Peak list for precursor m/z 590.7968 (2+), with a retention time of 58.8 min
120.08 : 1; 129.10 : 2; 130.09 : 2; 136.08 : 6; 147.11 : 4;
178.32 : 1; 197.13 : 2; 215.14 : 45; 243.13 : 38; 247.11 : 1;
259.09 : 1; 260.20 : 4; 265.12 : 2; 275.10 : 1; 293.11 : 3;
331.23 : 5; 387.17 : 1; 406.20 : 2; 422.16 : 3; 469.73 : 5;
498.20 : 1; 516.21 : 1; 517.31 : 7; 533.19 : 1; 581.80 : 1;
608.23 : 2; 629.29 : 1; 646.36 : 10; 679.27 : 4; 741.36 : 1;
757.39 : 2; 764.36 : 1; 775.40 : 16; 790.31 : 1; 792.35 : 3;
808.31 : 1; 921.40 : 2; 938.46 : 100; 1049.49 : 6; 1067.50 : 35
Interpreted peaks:
129.10  y1-H2O
130.09  y1-NH3
136.08  immonium Y
147.11  y1
215.14  a2
243.13  b2
259.09  EE internal
260.20  y2
265.12  EY-CO internal
275.10  EY-H2O internal
293.11  EY internal
331.23  y3
387.17  EWA internal
406.20  b3
422.16  EYE internal
469.73  y7++
516.21  EEWA internal
517.31  y4
581.80  parent-H2O++
608.23  YEEW internal
646.36  y5
757.39  y6-H2O
775.40  y6
921.40  b7
938.46  y7
1049.49  y8-H2O
1067.50  y8
Leading candidate: IEYEEWALK, probability 0.99
Mods: none; Elemental formula: C56H81N11O17; Monoisotopic mass: 1179.5812 Da; Explained intensity: 94%; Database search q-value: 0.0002; Observed mass: 1179.579 Da; Order taken from the database: none

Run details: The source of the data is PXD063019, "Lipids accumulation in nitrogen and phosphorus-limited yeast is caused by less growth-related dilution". Species in the dataset: Yarrowia lipolytica and Rhodotorula toruloides. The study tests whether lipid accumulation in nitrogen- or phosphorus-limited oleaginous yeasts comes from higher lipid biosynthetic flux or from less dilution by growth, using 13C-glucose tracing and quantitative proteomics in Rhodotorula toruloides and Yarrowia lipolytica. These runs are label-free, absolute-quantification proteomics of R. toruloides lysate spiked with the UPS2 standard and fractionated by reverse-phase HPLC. Recorded for this sample: strain: IFO0880; material: cells; method: label-free data-dependent acquisition, Orbitrap Fusion Lumos. Digestion protease: trypsin. Ion dissociation was performed by HCD.